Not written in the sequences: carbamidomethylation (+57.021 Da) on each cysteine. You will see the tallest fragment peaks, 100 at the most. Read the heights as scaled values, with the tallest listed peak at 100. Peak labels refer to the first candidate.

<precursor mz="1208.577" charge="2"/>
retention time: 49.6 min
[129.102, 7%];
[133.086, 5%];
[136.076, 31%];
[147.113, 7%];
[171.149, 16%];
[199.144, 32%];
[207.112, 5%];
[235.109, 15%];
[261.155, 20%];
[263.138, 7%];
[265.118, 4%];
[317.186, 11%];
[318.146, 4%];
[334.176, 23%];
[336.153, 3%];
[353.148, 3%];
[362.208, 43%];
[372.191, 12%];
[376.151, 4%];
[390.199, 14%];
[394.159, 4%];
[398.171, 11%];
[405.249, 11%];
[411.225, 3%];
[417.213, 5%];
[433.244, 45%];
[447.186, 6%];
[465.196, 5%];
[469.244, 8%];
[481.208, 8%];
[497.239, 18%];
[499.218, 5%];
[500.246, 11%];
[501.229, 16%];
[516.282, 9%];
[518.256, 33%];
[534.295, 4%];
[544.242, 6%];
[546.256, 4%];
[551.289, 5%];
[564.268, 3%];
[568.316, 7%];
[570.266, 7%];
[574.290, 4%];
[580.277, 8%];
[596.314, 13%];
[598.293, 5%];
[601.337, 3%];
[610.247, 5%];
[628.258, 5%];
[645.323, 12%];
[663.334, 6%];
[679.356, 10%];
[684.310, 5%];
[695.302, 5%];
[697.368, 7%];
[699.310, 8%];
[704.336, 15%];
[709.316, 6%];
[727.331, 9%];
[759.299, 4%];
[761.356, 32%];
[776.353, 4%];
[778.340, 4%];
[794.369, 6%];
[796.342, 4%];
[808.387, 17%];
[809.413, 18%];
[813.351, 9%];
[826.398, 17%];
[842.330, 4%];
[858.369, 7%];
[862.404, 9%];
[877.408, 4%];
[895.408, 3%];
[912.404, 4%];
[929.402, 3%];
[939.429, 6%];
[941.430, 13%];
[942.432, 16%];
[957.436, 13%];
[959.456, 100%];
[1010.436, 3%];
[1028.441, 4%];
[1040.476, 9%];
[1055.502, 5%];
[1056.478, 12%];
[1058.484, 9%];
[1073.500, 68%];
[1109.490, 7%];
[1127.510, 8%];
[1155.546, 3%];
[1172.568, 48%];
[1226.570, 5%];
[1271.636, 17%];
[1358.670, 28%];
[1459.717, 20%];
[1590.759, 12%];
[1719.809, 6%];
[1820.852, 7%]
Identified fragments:
ion	m/z
y1	147.113
y2	261.155
y3	390.199
y4	518.256
y5	704.336
y6	761.356
y7	862.404
y8	959.456
y9	1073.500
y10	1172.568
y11	1271.636
y12	1358.670
y13	1459.717
y14	1590.759
y15	1719.809
y16	1820.852
b2	199.144
b3	362.208
b4	433.244
b7	826.398
b8	957.436
b9	1058.484
y1-18	129.102
y3-18	372.191
y4-18	500.246
y4-17	501.229
y8-17	942.432
y9-17	1056.478
y10-17	1155.546
b7-18	808.387
b8-18	939.429
b9-18	1040.476
b10-18	1127.510
b11-18	1226.570
a2	171.149
a4	405.249
internal YA-28	207.112
internal YA	235.109
internal VY	263.138
internal YT	265.118
internal AYT-18	318.146
internal VYA	334.176
internal AYT	336.153
internal YTE-18	376.151
internal YTE	394.159
internal YAY	398.171
internal AYTE	465.196
internal VYAY	497.239
internal YAYT	499.218
internal PTGWQ	570.266
internal PTGWQE	699.310
immonium Y	136.076
Proposed sequence: VVYAYTEMTSVVNPTGWQENK - very high, 99%
Theoretical neutral mass: 2415.1417 Da
Observed mass: 2415.139 Da
Residues the ladder does not order: none

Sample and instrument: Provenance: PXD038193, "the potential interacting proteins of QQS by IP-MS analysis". The sample was sourced from Arabidopsis thaliana. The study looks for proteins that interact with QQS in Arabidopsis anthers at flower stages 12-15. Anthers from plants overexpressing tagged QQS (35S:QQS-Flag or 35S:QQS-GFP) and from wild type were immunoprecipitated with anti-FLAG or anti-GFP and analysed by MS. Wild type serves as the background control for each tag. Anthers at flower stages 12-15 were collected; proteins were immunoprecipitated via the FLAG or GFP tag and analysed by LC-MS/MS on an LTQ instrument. The proteins underwent trypsin digestion. Mass spectrometer LTQ, fragmentation HCD.